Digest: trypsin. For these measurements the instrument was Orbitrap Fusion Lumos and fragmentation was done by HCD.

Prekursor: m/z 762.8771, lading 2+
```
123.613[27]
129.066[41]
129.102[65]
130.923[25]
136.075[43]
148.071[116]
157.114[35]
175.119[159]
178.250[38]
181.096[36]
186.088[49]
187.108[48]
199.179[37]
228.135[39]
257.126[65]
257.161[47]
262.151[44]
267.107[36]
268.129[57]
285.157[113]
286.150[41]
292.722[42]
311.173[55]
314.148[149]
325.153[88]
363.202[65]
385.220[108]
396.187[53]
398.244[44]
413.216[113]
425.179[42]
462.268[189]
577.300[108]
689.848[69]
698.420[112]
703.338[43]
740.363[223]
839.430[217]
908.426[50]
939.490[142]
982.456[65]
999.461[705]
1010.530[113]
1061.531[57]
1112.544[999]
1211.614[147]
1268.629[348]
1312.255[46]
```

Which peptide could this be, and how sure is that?
* GAQGVIC[+57.0215]VYDVTSR, probability 0.99

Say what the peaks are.
175.119	y1
262.151	y2
363.202	y3
462.268	y4
577.300	y5
740.363	y6
839.430	y7
999.461	y8
1112.544	y9
1211.614	y10
1268.629	y11
129.066	b2
257.126	b3
314.148	b4
413.216	b5
689.848	y12-H2O^2+
396.187	b5-NH3
286.150	a4
385.220	a5
186.088	int(QG)
285.157	int(QGV)
398.244	int(QGVI)
136.075	immonium Y